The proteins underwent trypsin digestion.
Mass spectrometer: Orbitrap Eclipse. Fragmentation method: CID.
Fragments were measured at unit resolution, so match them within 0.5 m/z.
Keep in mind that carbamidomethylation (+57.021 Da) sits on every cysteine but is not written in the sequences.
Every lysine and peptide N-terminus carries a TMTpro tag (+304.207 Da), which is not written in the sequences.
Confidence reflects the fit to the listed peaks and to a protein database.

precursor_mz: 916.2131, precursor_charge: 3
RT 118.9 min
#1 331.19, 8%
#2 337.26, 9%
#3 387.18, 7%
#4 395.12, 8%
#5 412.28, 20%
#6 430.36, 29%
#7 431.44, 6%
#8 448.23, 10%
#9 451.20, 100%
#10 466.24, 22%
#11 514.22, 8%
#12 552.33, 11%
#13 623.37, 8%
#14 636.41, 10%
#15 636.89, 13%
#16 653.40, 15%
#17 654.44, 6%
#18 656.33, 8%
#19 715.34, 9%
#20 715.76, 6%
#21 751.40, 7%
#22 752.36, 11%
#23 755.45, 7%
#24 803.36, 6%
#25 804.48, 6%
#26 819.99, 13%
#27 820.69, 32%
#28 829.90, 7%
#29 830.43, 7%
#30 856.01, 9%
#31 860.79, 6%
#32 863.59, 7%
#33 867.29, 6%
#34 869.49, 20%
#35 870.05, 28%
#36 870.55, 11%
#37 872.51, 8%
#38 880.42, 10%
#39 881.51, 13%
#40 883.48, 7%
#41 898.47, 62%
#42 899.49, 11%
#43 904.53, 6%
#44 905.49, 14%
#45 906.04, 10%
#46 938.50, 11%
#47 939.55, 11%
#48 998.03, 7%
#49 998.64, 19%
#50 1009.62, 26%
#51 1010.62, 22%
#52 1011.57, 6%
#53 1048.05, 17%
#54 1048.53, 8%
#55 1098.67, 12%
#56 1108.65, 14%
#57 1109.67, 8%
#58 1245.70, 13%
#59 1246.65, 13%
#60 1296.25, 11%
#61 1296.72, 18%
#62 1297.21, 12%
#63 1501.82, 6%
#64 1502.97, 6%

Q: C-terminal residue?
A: Lysine, written K.

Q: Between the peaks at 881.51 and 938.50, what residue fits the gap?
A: Spacing 56.99 -> glycine (G), residue mass 57.02.

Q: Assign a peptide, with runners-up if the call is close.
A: {"VAVETLITTGLVHVAGEVTTK": 0.99}

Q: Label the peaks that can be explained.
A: 451.20: y1, 552.33: y2, 653.40: y3, 881.51: y5, 938.50: y6, 1009.62: y7, 1108.65: y8, 1245.70: y9, 623.37: y9²⁺, 804.48: b5, 1501.82: b12, 751.40: b12²⁺, 819.99: b13²⁺, 869.49: b14²⁺, 905.49: b15²⁺, 998.03: b17²⁺, 1048.05: b18²⁺, 863.59: y5-H2O, 636.41: y3-NH3 or b10-H2O²⁺, 752.36: y4 or y19-H2O³⁺, 654.44: y3 M+1, 1109.67: y8 M+1, 1246.65: y9 M+1, 1502.97: b12 M+1

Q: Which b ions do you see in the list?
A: b5, b12, b13, b14, b15, b17 and b18.